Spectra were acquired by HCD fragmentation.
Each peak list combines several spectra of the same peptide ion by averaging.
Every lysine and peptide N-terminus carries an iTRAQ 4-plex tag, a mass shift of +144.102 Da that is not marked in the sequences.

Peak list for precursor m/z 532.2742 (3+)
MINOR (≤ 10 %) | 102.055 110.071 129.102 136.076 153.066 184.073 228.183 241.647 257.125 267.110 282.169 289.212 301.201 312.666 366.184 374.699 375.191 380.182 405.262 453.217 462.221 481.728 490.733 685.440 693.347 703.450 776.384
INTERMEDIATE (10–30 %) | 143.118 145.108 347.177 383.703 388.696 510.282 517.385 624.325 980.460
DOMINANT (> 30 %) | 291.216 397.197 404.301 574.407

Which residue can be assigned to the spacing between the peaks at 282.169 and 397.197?
The residue matching the gap of 115.028 is aspartate (D), residue mass 115.027.

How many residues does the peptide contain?
Number of residues: 11.

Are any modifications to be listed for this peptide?
Yes. Present: phosphorylation on S5.

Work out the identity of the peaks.
102.06 [imm(E)]; 110.07 [imm(H)]; 145.11 [cleaved tag]; 282.17 [b(1)]; 291.22 [y(1)]; 312.67 [b(4)^2]; 347.18 [b(5)-H3PO4^2]; 397.20 [b(2)]; 404.30 [y(2)]; 462.22 [b(7)-H3PO4^2]; 490.73 [b(8)-H3PO4^2]; 510.28 [b(3)]; 517.39 [y(3)]; 574.41 [y(4)]; 624.33 [b(4)]; 685.44 [y(5)-H2O]; 693.35 [b(5)-H3PO4]; 703.45 [y(5)]; 980.46 [b(8)-H3PO4]

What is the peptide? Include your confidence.
HDINS(+79.97)TEGIIK [confident]

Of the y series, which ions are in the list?
y1, y2, y3, y4 and y5.

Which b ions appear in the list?
b1, b2, b3 and b4.

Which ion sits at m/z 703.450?
The peak at m/z 703.450 comes from y(5), that is, the last 5 residues (EGIIK), charge 1+.